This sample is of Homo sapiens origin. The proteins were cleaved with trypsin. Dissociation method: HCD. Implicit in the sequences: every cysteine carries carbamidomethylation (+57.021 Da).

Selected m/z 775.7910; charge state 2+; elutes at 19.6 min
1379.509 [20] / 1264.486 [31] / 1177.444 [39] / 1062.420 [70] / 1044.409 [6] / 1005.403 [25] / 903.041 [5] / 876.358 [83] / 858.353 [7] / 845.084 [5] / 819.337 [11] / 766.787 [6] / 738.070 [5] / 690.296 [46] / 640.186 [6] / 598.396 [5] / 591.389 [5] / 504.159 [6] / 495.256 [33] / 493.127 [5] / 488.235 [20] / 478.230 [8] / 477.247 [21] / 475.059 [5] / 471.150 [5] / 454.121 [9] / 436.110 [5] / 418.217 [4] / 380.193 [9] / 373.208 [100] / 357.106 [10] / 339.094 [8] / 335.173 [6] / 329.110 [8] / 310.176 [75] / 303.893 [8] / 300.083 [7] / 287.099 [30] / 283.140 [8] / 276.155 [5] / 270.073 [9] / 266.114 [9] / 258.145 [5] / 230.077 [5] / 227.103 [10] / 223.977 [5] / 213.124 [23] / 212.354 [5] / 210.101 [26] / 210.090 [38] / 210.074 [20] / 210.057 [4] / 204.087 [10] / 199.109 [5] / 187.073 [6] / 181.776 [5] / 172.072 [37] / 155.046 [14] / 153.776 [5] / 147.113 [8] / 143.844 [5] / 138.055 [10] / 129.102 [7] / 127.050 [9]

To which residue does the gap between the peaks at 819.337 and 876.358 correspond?
The interval measures 57.021 and matches glycine (G), residue mass 57.021.

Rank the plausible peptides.
GNDSDGEGESDDPEK (confidence 0.99)

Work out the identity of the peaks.
y1 at 147.113, y2 at 276.155, y3 at 373.208, y4 at 488.235, y6 at 690.296, y7 at 819.337, y8 at 876.358, y9 at 1005.403, y10 at 1062.420, y11 at 1177.444, y12 at 1264.486, y13 at 1379.509, b2 at 172.072, b3 at 287.099, y1-H2O at 129.102, y2-H2O at 258.145, y8-H2O at 858.353, y10-H2O at 1044.409, b2-NH3 at 155.046, b3-NH3 at 270.073, b4-NH3 at 357.106, b5-H2O at 471.150, prec-H2O++ at 766.787, internal GE at 187.073, internal PE-CO at 199.109, internal PE at 227.103, internal ND at 230.077